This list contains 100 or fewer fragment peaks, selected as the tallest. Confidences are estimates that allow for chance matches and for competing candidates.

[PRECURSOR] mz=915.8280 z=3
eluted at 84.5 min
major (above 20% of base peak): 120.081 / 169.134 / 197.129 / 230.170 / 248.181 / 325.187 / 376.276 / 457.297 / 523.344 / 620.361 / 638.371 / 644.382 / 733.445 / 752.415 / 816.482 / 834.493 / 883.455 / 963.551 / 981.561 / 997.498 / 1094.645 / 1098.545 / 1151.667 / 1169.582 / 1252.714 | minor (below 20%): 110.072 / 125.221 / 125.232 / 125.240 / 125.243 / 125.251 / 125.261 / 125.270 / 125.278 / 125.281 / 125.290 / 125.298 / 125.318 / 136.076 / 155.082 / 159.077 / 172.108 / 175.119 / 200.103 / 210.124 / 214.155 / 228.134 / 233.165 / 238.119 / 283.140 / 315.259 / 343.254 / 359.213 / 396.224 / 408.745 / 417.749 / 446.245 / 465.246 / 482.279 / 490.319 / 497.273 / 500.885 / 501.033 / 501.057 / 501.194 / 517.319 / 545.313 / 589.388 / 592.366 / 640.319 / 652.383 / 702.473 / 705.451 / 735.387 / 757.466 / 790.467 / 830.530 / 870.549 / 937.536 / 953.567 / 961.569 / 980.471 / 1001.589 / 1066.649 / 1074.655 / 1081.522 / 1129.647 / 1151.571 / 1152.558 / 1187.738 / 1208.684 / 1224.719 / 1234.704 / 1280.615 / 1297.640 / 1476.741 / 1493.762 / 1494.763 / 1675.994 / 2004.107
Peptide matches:
  (+229.16)-INYLTFIGTPVQATNMNDFK(+229.16) | very high, 99%
Precursor error: +0.3 ppm
Matched intensity: 75%
Species: Gadus morhua
Measured neutral mass: 2744.462 Da
What each peak is:
376.276: y1 +K(+229.16)
523.344: y2 +F
638.371: y3 +D
752.415: y4 +N
883.455: y5 +M
997.498: y6 +N
1098.545: y7 +T
1169.582: y8 +A
1297.640: y9 +Q
1493.762: y11 +PV
343.254: b1 +(+229.16)-I
457.297: b2 +N
620.361: b3 +Y
733.445: b4 +L
834.493: b5 +T
981.561: b6 +F
1094.645: b7 +I
1151.667: b8 +G
1252.714: b9 +T
735.387: y4-NH3
980.471: y6-NH3
1081.522: y7-NH3
1151.571: y8-H2O
1152.558: y8-NH3
1280.615: y9-NH3
640.319: y9-H2O 2+
1476.741: y11-NH3
816.482: b5-H2O
963.551: b6-H2O
1234.704: b9-H2O
315.259: a1
592.366: a3
705.451: a4
953.567: a6
1066.649: a7
1224.719: a9
159.077: int. GT
169.134: int. PV-CO
172.108: int. QA-CO
197.129: int. PV
200.103: int. QA
228.134: int. VQ
325.187: int. PVQ
396.224: int. PVQA
497.273: int. PVQAT
120.081: imm(F)
136.076: imm(Y)
230.170: tag ion
1494.763: y11 isotope

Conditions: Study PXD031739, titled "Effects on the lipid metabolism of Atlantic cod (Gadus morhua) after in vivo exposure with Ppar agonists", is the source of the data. The specimen is from Gadus morhua. Juvenile male Atlantic cod were injected with the Ppar agonists WY-14,643 or GW501516 at low and high dose, or with solvent control. Liver proteomics with TMT 10-plex labelling was used to study effects on lipid metabolism. Sample details: material: liver. Proteins were proteolysed with trypsin. Instrument = Q Exactive; fragmentation = HCD.